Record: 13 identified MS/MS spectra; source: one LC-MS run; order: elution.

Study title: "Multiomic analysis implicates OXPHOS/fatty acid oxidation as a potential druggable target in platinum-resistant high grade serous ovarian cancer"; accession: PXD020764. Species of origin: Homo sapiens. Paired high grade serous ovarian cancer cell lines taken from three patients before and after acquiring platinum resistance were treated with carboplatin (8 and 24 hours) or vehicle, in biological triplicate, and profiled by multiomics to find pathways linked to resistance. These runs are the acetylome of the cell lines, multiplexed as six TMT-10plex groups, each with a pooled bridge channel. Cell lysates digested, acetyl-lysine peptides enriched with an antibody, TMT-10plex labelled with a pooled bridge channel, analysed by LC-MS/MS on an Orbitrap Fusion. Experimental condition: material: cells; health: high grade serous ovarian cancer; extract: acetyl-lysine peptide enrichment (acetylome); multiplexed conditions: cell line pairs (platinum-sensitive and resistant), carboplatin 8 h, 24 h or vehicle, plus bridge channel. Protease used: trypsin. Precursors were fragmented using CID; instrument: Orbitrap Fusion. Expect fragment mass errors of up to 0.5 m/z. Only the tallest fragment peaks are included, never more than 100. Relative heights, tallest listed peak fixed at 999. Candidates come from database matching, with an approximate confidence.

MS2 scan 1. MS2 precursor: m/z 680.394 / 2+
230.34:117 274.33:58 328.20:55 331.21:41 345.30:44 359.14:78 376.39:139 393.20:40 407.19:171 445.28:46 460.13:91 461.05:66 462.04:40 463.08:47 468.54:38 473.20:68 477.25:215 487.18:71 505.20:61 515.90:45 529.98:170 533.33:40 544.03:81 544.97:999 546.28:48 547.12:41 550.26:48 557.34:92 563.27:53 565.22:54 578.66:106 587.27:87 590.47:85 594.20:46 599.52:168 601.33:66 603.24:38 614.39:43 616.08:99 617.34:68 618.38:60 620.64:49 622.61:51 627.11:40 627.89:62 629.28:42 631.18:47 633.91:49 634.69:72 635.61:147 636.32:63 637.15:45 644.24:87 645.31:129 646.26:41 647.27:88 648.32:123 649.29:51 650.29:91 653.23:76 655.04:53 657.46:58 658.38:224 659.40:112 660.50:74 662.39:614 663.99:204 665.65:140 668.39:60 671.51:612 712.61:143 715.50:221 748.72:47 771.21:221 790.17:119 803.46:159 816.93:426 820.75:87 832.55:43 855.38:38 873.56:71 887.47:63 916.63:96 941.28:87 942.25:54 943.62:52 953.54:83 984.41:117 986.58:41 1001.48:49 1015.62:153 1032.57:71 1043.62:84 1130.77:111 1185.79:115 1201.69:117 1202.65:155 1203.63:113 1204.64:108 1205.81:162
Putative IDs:
- [+229.1629]-SGVNSELVK[+42.0106]R: 90%
Share of listed intensity explained: 17%
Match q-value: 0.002
Interpreted peaks: 328.20: y2-17; 345.30: y2; 445.28: a3; 473.20: b3; 557.34: y4; 587.27: b4; 657.46: b5-17; 668.39: y5-18; 671.51: precursor-18^2; 803.46: b6; 887.47: y7; 916.63: b7; 986.58: y8; 1015.62: b8; 1043.62: y9; 1185.79: b9

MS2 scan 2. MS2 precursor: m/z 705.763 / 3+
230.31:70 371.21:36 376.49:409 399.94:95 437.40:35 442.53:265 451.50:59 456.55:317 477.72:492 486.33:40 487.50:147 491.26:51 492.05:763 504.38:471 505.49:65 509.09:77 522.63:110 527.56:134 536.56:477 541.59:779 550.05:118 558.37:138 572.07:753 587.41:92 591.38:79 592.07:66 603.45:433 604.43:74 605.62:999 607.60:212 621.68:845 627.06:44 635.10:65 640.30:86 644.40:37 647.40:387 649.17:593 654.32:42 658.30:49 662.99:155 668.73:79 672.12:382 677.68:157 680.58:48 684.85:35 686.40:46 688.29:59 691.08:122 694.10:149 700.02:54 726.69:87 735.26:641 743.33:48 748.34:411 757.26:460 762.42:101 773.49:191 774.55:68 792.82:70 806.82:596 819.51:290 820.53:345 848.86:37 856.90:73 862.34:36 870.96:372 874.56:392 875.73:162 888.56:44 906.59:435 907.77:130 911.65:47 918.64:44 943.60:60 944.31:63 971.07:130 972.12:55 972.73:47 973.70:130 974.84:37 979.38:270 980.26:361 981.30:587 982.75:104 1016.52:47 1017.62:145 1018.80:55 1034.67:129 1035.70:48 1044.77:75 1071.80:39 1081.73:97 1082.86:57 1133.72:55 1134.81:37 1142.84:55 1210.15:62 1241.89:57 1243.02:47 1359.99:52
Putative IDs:
- [+229.1629]-K[+229.1629]GPGLAVQSGDK[+42.0106]TK[+229.1629]: 99%
Share of listed intensity explained: 39%
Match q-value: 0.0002
Interpreted peaks: 376.49: y1; 399.94: b4^2; 456.55: b5^2; 492.05: b6^2; 541.59: b7^2; 558.37: y8-18^2; 587.41: b1; 605.62: b8^2; 644.40: b2; 647.40: y3; 649.17: b9^2; 677.68: b10^2; 735.26: b11^2; 762.42: y4; 819.51: y5; 870.96: b13^2; 888.56: y6-18; 906.59: y6; 907.77: y6 M+1; 911.65: b5; 982.75: b6; 1017.62: y7-17; 1018.80: y7-17 M+1; 1034.67: y7; 1035.70: y7 M+1; 1081.73: b7; 1082.86: b7 M+1; 1133.72: y8; 1134.81: y8 M+1

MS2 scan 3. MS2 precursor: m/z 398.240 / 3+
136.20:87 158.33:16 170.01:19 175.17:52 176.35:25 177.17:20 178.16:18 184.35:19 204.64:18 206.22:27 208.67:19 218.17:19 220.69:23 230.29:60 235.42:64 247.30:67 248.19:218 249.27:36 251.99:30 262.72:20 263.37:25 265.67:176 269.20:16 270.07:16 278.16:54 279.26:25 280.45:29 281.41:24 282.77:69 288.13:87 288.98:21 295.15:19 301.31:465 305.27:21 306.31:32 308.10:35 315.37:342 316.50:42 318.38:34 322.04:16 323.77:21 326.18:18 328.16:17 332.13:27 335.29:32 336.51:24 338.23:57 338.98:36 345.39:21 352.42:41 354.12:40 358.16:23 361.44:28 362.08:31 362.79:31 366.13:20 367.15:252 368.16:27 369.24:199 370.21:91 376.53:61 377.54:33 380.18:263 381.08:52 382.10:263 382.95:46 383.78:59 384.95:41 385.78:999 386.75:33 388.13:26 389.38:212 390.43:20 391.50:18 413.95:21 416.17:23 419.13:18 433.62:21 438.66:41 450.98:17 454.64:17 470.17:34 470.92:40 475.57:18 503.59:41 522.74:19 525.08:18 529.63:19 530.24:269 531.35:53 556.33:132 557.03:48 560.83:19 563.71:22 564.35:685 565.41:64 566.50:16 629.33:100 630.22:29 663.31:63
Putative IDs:
- [+229.1629]-HYVYIIR: 85%
Share of listed intensity explained: 29%
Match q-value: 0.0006
Interpreted peaks: 265.67: b2^2; 288.13: y2; 315.37: b3^2; 367.15: b1; 368.16: b1 M+1; 530.24: b2; 531.35: b2 M+1; 564.35: y4; 565.41: y4 M+1; 629.33: b3; 630.22: b3 M+1; 663.31: y5

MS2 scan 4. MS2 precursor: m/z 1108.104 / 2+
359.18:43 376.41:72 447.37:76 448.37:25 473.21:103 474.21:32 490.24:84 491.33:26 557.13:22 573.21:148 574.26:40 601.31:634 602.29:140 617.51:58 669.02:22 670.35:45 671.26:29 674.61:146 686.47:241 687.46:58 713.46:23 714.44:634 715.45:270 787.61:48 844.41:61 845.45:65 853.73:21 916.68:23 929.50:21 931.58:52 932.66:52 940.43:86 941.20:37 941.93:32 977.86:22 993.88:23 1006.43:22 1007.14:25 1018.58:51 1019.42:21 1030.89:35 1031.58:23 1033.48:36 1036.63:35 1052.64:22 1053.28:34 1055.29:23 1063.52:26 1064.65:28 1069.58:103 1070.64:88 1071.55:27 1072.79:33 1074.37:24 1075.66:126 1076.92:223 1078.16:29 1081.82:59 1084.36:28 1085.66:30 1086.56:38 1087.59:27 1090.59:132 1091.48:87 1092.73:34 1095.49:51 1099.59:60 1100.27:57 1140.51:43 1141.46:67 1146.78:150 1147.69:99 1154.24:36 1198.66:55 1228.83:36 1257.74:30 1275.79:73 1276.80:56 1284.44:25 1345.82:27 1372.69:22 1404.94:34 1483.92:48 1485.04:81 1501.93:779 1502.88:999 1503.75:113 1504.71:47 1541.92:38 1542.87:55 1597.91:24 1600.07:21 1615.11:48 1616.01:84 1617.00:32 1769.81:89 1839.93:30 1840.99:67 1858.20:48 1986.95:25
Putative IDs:
- [+229.1629]-ENQIPEEAGSSGLGK[+42.0106]AK[+229.1629]: 99%
Share of listed intensity explained: 54%
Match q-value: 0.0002
Interpreted peaks: 376.41: y1; 447.37: y2; 448.37: y2 M+1; 473.21: b2; 474.21: b2 M+1; 573.21: a3; 601.31: b3; 602.29: b3 M+1; 617.51: y3; 674.61: y4; 686.47: a4; 714.44: b4; 715.45: b4 M+1; 787.61: y5; 844.41: y6; 931.58: y7; 940.43: b6; 1018.58: y8; 1019.42: y8 M+1; 1052.64: b7-17; 1069.58: b7; 1070.64: b7 M+1; 1075.66: y9; 1140.51: b8; 1146.78: y10; 1147.69: y10 M+1; 1257.74: y11-18; 1275.79: y11; 1276.80: y11 M+1; 1404.94: y12; 1483.92: y13-18; 1501.93: y13; 1541.92: b13; 1597.91: y14-17

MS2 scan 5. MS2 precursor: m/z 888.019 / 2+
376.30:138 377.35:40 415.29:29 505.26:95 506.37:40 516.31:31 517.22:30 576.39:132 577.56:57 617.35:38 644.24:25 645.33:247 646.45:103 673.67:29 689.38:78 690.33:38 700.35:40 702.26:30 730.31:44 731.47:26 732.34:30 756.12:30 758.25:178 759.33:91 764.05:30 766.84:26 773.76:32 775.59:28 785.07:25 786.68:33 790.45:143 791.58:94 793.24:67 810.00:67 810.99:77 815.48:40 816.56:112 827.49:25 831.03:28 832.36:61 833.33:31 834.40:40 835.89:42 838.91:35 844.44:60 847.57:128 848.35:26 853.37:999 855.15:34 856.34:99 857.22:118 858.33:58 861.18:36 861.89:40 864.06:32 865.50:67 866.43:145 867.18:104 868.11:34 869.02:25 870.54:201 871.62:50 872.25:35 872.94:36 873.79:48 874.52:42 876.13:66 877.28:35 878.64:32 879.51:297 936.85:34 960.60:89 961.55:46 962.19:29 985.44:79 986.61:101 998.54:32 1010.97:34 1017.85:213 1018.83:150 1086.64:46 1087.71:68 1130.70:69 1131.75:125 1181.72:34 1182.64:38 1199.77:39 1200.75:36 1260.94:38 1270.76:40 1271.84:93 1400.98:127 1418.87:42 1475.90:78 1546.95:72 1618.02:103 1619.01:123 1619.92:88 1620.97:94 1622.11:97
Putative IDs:
- [+229.1629]-AGGTEIGK[+42.0106]TLAEK[+229.1629]: 99%
Share of listed intensity explained: 24%
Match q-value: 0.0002
Interpreted peaks: 376.30: y1; 377.35: y1 M+1; 415.29: b3; 505.26: y2; 506.37: y2 M+1; 516.31: b4; 576.39: y3; 577.56: y3 M+1; 617.35: a5; 645.33: b5; 646.45: b5 M+1; 689.38: y4; 690.33: y4 M+1; 790.45: y5; 791.58: y5 M+1; 815.48: b7; 960.60: y6; 961.55: y6 M+1; 985.44: b8; 1086.64: b9; 1130.70: y8; 1181.72: b10-18; 1182.64: b10-17; 1199.77: b10; 1200.75: b10 M+1; 1270.76: b11

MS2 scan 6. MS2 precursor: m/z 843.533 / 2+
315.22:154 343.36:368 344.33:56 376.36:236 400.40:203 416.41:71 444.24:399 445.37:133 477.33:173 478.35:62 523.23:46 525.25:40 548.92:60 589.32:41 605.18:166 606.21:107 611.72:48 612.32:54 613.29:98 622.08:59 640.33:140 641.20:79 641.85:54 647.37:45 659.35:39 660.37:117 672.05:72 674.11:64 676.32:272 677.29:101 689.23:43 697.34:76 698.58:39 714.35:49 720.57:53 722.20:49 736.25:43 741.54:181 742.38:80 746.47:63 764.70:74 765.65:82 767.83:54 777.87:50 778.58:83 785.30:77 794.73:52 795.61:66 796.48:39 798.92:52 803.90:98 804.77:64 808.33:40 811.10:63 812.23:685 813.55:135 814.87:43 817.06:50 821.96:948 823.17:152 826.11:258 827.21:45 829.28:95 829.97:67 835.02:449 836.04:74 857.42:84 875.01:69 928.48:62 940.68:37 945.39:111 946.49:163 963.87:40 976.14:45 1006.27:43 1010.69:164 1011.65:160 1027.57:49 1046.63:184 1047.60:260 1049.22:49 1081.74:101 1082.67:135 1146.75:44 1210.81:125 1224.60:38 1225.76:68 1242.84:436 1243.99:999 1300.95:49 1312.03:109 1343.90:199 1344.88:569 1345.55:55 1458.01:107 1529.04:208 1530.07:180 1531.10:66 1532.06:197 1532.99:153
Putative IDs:
- [+229.1629]-ITPVTVK[+42.0106]AQTK[+229.1629]: 99%
Share of listed intensity explained: 30%
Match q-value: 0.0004
Interpreted peaks: 315.22: a1; 343.36: b1; 376.36: y1; 416.41: a2; 444.24: b2; 445.37: b2 M+1; 477.33: y2; 478.35: y2 M+1; 622.08: y9^2; 640.33: b4; 659.35: y4-17; 676.32: y4; 677.29: y4 M+1; 741.54: b5; 742.38: b5 M+1; 835.02: precursor-18^2; 1010.69: b7; 1046.63: y7; 1081.74: b8; 1225.76: y9-17; 1242.84: y9; 1343.90: y10

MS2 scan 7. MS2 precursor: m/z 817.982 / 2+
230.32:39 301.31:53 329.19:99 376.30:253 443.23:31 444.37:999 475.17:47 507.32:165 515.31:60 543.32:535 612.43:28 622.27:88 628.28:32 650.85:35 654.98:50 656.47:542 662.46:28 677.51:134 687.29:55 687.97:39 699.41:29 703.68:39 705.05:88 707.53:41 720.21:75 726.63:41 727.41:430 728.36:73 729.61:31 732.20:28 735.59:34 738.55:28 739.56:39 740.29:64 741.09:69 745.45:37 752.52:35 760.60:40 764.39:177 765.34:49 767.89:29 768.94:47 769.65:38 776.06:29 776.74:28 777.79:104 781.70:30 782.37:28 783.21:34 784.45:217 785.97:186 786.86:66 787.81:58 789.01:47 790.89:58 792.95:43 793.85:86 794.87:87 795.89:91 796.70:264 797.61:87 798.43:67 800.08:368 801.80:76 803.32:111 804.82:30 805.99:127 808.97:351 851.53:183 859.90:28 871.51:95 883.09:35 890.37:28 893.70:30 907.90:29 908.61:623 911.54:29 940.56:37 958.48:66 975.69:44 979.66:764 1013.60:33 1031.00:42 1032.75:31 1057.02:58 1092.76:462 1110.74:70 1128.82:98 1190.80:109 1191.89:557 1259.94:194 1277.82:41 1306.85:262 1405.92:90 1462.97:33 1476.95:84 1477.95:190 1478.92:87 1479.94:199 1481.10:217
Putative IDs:
- [+229.1629]-VDVIAGSSK[+42.0106]MK[+229.1629]: 99%
Share of listed intensity explained: 61%
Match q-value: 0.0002
Interpreted peaks: 301.31: a1; 329.19: b1; 376.30: y1; 444.37: b2; 507.32: y2; 515.31: a3; 543.32: b3; 656.47: b4; 677.51: y3; 727.41: b5; 728.36: b5 M+1; 764.39: y4; 765.34: y4 M+1; 784.45: b6; 808.97: precursor-18^2; 851.53: y5; 871.51: b7; 908.61: y6; 940.56: b8-18; 958.48: b8; 979.66: y7; 1092.76: y8; 1110.74: b9-18; 1128.82: b9; 1191.89: y9; 1259.94: b10; 1306.85: y10

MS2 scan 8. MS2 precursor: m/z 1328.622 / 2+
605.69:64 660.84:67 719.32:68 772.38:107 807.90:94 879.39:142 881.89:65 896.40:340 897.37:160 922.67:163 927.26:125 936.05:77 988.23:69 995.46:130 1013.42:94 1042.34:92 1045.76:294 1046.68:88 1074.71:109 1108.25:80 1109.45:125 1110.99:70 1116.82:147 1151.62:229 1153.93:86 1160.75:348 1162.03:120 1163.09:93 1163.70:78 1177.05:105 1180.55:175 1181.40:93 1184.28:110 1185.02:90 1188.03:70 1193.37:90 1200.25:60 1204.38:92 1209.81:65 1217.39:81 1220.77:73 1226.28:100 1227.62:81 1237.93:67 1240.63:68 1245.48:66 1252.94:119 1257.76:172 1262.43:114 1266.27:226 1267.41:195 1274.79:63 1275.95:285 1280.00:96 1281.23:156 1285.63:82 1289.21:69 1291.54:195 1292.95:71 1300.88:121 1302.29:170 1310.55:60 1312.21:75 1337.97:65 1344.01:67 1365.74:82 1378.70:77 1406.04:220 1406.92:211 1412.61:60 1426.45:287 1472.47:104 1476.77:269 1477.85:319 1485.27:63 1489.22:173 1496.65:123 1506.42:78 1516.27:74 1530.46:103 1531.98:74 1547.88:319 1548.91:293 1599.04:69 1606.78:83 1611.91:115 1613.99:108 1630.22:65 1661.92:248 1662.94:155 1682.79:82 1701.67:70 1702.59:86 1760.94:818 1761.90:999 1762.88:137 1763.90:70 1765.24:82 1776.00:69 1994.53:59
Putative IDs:
- [+229.1629]-VYINYYDMNAANVGWNNSTFA: 99%
Share of listed intensity explained: 41%
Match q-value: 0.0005
Interpreted peaks: 605.69: b3; 879.39: y8-17; 896.40: y8; 897.37: y8 M+1; 995.46: y9; 1045.76: b6; 1046.68: b6 M+1; 1109.45: y10; 1160.75: b7; 1163.70: y11-17; 1180.55: y11; 1181.40: y11 M+1; 1274.79: b8-17; 1291.54: b8; 1365.74: y13; 1476.77: b10; 1496.65: y14; 1547.88: b11; 1548.91: b11 M+1; 1611.91: y15; 1661.92: b12; 1662.94: b12 M+1; 1760.94: b13; 1761.90: b13 M+1

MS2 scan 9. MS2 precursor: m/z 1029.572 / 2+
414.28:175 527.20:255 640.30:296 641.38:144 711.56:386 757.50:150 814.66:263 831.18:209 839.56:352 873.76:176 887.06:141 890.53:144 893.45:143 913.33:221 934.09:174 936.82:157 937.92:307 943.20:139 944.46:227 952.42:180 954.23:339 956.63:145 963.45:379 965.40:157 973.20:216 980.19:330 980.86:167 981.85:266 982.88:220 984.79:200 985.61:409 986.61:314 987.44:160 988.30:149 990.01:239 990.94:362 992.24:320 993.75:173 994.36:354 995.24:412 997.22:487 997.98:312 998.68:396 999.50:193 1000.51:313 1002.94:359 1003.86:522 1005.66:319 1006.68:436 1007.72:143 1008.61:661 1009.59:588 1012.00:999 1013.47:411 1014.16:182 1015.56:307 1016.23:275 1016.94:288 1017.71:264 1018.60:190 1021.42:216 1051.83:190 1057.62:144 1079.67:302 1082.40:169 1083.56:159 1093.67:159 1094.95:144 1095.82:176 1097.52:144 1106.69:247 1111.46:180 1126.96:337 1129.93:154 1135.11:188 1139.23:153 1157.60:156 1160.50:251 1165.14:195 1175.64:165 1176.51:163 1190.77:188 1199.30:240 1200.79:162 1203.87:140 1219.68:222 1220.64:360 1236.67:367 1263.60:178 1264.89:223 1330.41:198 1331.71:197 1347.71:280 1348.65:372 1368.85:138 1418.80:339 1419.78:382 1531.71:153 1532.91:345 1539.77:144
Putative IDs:
- [+229.1629]-ALLLAQWAWQEGSVTR: 90%
Share of listed intensity explained: 11%
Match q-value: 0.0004
Interpreted peaks: 414.28: b2; 711.56: b5; 839.56: b6; 944.46: y8-18; 1008.61: b7-17; 1219.68: y10; 1347.71: y11; 1418.80: y12; 1531.71: y13; 1539.77: b11

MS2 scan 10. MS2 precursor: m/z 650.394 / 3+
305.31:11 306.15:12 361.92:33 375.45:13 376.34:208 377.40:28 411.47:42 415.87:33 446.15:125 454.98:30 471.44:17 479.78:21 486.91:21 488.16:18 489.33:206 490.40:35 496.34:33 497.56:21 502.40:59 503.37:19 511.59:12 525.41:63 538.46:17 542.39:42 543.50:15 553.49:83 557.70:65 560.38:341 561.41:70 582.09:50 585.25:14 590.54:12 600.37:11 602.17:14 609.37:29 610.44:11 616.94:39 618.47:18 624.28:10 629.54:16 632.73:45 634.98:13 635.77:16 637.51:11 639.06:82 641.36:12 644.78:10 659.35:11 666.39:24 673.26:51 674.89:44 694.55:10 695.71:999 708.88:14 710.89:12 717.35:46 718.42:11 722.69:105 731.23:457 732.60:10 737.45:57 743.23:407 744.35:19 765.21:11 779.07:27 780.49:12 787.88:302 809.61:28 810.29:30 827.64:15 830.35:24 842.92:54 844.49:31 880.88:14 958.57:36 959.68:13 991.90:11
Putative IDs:
- [+229.1629]-MVSAVLQFGNIALK[+229.1629]: 99%
Share of listed intensity explained: 63%
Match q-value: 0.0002
Interpreted peaks: 376.34: y1; 377.40: y1 M+1; 479.78: b7^2; 489.33: y2; 490.40: y2 M+1; 496.34: y7^2; 542.39: y3-18; 543.50: y3-18 M+1; 553.49: b8^2; 560.38: y3; 561.41: y3 M+1; 616.94: y9^2; 639.06: b10^2; 666.39: y10^2; 695.71: b11^2; 717.35: b5; 718.42: b5 M+1; 731.23: b12^2; 787.88: b13^2; 830.35: b6; 844.49: y6; 958.57: b7; 959.68: b7 M+1

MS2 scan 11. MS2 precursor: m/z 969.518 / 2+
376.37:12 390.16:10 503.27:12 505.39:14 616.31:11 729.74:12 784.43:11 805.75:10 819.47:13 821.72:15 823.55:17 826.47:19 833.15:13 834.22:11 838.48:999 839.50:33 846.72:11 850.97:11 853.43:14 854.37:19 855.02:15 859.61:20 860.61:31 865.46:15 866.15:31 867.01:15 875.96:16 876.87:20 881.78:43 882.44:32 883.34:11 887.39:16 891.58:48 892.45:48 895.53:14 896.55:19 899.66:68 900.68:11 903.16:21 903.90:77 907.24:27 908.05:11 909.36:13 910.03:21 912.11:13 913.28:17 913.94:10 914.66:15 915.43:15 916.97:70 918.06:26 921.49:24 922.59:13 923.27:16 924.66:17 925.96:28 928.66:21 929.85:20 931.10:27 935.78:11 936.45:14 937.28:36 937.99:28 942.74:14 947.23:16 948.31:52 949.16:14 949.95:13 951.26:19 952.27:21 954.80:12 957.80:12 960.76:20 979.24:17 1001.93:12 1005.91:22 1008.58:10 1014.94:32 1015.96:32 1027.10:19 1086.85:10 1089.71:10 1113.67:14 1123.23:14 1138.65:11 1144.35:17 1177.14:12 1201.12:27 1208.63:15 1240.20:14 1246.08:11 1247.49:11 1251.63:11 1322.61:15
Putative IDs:
- [+229.1629]-C[+57.0215]LLNNYMIWNLVR: 90%
Share of listed intensity explained: 0%
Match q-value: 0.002
Interpreted peaks: no assignments

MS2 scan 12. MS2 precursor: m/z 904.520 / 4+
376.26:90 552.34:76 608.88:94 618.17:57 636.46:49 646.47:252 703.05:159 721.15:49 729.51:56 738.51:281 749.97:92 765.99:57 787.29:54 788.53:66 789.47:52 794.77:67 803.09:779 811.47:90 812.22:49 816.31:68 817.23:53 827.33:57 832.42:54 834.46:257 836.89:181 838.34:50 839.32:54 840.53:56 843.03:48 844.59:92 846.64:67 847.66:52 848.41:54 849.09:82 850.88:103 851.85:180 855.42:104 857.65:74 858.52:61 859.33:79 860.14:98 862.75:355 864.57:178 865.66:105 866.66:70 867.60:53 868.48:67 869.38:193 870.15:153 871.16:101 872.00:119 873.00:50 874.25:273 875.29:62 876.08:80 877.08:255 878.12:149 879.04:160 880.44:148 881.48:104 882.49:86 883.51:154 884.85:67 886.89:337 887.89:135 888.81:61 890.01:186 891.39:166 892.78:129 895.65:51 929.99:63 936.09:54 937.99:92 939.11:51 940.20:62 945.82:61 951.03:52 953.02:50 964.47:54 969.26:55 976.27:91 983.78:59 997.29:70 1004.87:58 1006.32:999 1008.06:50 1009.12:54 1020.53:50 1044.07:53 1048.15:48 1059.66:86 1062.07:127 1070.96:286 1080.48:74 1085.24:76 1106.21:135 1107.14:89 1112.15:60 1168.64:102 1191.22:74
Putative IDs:
- [+229.1629]-QLHEAIVTLGLAEPSTNISFPLVTVHLEK[+229.1629]: 90%
Share of listed intensity explained: 29%
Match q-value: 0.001
Interpreted peaks: 376.26: y1; 646.47: b10^2; 703.05: b11^2; 738.51: b12^2 or y4-17; 749.97: y11^2; 803.09: b13^2; 851.85: b14^2; 1006.32: y16^2; 1020.53: b7; 1070.96: y17^2; 1106.21: y18^2; 1191.22: y20^2

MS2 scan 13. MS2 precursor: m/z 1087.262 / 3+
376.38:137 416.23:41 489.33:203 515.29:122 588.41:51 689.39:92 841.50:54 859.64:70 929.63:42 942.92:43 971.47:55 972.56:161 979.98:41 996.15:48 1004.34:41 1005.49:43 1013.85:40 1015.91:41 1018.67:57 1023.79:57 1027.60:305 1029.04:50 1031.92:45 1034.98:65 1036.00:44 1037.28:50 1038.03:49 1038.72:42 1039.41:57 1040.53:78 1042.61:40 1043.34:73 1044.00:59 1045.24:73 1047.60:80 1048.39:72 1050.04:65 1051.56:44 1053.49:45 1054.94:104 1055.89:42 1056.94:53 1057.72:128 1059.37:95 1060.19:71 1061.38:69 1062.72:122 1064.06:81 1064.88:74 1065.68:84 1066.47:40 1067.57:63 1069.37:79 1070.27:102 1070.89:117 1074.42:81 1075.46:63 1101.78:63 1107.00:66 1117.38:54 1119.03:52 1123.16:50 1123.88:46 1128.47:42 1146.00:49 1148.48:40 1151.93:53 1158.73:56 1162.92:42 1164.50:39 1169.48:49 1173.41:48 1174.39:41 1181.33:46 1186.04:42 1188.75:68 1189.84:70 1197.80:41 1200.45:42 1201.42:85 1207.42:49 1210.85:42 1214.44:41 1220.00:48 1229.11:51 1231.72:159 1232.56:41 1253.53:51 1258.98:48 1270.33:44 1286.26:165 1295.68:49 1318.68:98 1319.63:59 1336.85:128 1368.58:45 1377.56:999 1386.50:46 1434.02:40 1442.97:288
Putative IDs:
- [+229.1629]-GEVPC[+57.0215]TVTSASPLEEATLSELK[+42.0106]TVLK[+229.1629]: 90%
Share of listed intensity explained: 42%
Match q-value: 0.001
Interpreted peaks: 376.38: y1; 416.23: b2; 489.33: y2; 515.29: b3; 588.41: y3; 689.39: y4; 859.64: y5; 972.56: b7 or y6; 1027.60: b18-18^2; 1101.78: y7; 1188.75: y8; 1201.42: b21^2; 1231.72: b10; 1232.56: b10 M+1; 1286.26: b22^2; 1318.68: b11; 1319.63: b11 M+1; 1336.85: b23^2; 1377.56: b24-18^2; 1442.97: b25^2